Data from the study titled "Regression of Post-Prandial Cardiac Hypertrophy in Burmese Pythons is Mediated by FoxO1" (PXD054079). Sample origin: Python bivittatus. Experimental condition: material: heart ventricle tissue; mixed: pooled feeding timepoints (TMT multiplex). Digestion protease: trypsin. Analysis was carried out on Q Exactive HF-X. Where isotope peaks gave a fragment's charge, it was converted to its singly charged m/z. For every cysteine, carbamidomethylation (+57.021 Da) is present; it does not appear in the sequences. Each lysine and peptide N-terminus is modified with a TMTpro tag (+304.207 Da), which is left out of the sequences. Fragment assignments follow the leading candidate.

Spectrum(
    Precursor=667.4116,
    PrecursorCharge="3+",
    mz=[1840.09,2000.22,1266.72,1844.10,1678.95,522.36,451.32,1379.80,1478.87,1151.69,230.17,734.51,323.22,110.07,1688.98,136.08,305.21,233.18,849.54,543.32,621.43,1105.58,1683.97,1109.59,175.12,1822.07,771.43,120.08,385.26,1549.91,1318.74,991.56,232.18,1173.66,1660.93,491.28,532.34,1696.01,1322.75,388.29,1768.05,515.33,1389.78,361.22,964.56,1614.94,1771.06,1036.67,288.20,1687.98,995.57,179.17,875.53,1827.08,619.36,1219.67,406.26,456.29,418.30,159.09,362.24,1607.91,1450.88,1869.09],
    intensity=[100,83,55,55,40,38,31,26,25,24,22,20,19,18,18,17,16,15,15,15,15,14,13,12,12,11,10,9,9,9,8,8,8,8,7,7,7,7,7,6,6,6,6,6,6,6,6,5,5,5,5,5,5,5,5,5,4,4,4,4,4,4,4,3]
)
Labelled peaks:
tag ion 305.21
b1+ 362.24
y1+ 451.32
b2+ 491.28
y2+ 522.36
y3+ 621.43
y4+ 734.51
y5+ 849.54
y6+ 964.56
b4+ 1036.67
b5+ 1151.69
b6+ 1266.72
b7+ 1379.80
a8+ 1450.88
b8+ 1478.87
b9+ 1549.91
precursor+ 2000.22
Peptide candidates: {"GEKLDDLVAK": "99%"}
Chemical formula: C71[13C]21H157N15[15N]6O26
Theoretical neutral mass: 1999.2135 Da
Error: -0.3 ppm
Bonds covered: 8 of 9
Protein: Synaptobrevin homolog YKT6 (YKT6, A0A9F2N4Y6)
Protein's organism: Python bivittatus
Precursor neutral mass: 1999.213 Da
Residues whose order the peaks leave open: K3-L4